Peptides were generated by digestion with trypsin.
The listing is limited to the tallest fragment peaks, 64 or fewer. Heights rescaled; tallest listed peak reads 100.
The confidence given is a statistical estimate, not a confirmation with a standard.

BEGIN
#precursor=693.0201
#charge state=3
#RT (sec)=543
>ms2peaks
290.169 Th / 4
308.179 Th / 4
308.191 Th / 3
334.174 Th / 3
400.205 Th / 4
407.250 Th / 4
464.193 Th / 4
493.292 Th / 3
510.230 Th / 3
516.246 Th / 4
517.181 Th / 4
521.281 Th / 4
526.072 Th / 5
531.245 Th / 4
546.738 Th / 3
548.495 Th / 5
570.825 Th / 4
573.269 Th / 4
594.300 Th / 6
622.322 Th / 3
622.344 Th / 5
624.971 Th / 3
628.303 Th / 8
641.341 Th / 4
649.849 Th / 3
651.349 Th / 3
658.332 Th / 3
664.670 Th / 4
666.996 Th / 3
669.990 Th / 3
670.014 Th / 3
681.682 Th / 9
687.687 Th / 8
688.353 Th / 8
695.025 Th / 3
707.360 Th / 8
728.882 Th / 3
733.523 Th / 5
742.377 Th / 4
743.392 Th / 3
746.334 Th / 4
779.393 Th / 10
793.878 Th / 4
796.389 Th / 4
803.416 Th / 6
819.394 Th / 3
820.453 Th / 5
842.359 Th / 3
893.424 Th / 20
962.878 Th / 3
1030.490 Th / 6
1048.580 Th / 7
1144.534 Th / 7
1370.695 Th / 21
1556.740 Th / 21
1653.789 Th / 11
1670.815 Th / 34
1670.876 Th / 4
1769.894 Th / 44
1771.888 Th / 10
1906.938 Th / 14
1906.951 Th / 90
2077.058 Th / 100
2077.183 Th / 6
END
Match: AVHVNWLINHNNAYQQR (prob. 0.99)
Modified residues: none
Formula: C92H137N31O25
Calculated mass: 2076.0402 Da
Backbone bonds with an ion: 11 of 16
Stretches of unproven order: A1-V2, N12-A13, Y14-R17
What each peak is: [(2077.058, "p"), (1769.894, "y14"), (1670.815, "y13"), (1370.695, "y11"), (893.424, "y7"), (1906.938, "y15"), (1653.789, "y13-NH3"), (779.393, "y6"), (707.360, "b6"), (1144.534, "y9"), (594.300, "y4"), (803.416, "b7-NH3"), (1030.490, "y8"), (820.453, "b7"), (742.377, "b13++"), (521.281, "b5"), (649.849, "b11++"), (493.292, "a5")]